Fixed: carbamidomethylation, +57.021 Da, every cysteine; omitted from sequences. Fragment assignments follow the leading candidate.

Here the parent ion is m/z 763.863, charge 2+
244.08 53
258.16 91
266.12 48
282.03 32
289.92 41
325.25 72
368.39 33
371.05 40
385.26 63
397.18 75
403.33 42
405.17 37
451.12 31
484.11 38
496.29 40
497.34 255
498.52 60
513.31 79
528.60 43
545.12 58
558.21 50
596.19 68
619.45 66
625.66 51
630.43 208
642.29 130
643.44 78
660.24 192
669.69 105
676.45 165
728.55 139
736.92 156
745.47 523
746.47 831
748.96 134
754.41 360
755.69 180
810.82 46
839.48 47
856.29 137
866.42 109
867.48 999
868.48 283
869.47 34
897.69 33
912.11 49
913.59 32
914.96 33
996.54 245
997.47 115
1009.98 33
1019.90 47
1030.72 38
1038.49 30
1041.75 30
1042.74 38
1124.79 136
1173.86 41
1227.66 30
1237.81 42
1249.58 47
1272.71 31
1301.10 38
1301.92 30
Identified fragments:
y4	497.34
y8	867.48
y9 +E	996.54
y11 +IQ	1237.81
y11^2	619.45
b3 +ECI	403.33
b5 +QE	660.24
b3-H2O	385.26
b4-H2O	513.31
b5-H2O	642.29
b11-H2O	1227.66
p-H2O^2	754.41
p-NH3^2	755.69
y4 M+1	498.52
y8 M+1	868.48
y9 M+1	997.47
Call: ECIQEPSSVSQTR(+6)
Conf.: near certain, 99%
Modifications: a heavy SILAC label on R13 | Chemical formula: C54[13C]6H101N19O25S | Calculated mass: 1525.7138 Da | Bond coverage: 5 of 12 | Protein: Utrophin (UTRN, P46939) | Protein positions: 2184-2196 | Organism: Homo sapiens | Stretches of unproven order: E1-C2, P6-V9, S10-R13

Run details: The sample was obtained from Homo sapiens. Experimental condition: strain: Flp-In T-REx 293; material: cells; time: 3 h induction. Peptides were produced with trypsin as the protease. Analysis was carried out on LTQ Orbitrap Elite. Fragment masses are of low resolution, good to about 0.5 m/z.